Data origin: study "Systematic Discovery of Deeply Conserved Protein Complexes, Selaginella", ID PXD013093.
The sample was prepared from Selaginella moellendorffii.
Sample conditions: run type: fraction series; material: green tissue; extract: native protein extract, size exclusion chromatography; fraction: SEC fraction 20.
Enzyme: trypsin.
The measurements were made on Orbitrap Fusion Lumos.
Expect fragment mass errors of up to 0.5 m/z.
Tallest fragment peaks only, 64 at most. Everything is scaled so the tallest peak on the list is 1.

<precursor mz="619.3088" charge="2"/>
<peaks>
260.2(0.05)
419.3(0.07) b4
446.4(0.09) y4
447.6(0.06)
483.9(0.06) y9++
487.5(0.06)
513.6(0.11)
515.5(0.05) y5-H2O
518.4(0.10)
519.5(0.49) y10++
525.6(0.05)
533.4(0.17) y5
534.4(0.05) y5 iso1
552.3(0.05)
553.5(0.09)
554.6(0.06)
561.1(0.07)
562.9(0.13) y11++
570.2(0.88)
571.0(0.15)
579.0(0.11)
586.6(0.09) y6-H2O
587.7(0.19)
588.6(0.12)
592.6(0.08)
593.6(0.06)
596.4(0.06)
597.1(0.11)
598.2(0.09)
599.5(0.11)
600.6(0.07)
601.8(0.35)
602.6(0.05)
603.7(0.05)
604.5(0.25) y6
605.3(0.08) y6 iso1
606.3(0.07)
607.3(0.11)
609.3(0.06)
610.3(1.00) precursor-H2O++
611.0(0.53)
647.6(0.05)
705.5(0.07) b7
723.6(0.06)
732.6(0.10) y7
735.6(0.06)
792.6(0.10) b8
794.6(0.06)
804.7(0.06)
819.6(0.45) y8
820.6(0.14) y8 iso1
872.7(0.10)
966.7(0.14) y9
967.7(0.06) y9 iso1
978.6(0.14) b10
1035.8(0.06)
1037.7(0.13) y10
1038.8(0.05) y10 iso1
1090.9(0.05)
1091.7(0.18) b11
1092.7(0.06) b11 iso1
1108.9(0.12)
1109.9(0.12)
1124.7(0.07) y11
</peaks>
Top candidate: LSAM(+15.99)SQASGELK
Match probability: 0.99
Lower-ranked matches: nothing close
Mods: oxidation on M4
Elemental formula: C50H88N14O20S
Monoisotopic mass: 1236.6020 Da
Precursor error: +0.8 ppm
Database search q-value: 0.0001
Neutral mass: 1236.603 Da
Order not fixed by the main ion series: G9-E10